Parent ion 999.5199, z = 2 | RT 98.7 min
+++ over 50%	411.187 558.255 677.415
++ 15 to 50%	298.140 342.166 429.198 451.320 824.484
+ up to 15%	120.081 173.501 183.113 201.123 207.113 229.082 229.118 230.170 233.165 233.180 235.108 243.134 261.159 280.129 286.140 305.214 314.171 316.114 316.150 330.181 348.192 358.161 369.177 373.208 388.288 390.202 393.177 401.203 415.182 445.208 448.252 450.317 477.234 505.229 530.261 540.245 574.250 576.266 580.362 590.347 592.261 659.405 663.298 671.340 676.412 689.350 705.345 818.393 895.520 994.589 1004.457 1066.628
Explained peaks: 451.320 y1 +K[+304.2071] | 580.362 y2 +E | 677.415 y3 +P | 824.484 y4 +F | 895.520 y5 +A | 994.589 y6 +V | 229.082 b2 +[+42.0106]-AD | 342.166 b3 +L | 429.198 b4 +S | 576.266 b5 +F | 689.350 b6 +I | 818.393 b7 +E | 1004.457 b9 +DA | 659.405 y3-H2O | 411.187 b4-H2O | 558.255 b5-H2O | 671.340 b6-H2O | 314.171 a3 | 401.203 a4 | 183.113 internal-LS-H2O | 201.123 internal-LS | 207.113 internal-SF-CO | 229.118 internal-DL | 233.165 internal-FI-CO | 235.108 internal-SF | 243.134 internal-IE | 261.159 internal-FI | 286.140 internal-DAV | 298.140 internal-DLS-H2O | 316.114 internal-EDA | 316.150 internal-DLS | 330.181 internal-LSF-H2O | 348.192 internal-LSF | 358.161 internal-IED | 390.202 internal-FIE | 415.182 internal-EDAV | 445.208 internal-AFPE | 477.234 internal-SFIE | 505.229 internal-FIED | 120.081 imm F | 305.214 intact tag
Match: [+42.0106]-ADLSFIEDAVAFPEK[+304.2071]
Conf.: almost certain, 99%
Also possible: none found
Modified residues: acetylation on the N-terminus and a TMTpro tag on K15
Molecular formula: C86[13C]7H141N17[15N]2O29
Theoretical neutral mass: 1997.0318 Da
Share of listed intensity explained: 92%
Bond coverage: 12 of 14
Protein match: Carbonic anhydrase-related protein (Ca8, Q5PPN4)
Measured neutral mass: 1997.025 Da
Order taken from the database: A1-D2, D8-A9

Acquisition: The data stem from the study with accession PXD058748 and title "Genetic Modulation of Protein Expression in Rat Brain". The sample under study is from Rattus norvegicus. The sample: material: whole brain. The protease here was trypsin. These are HCD spectra acquired on Orbitrap Fusion.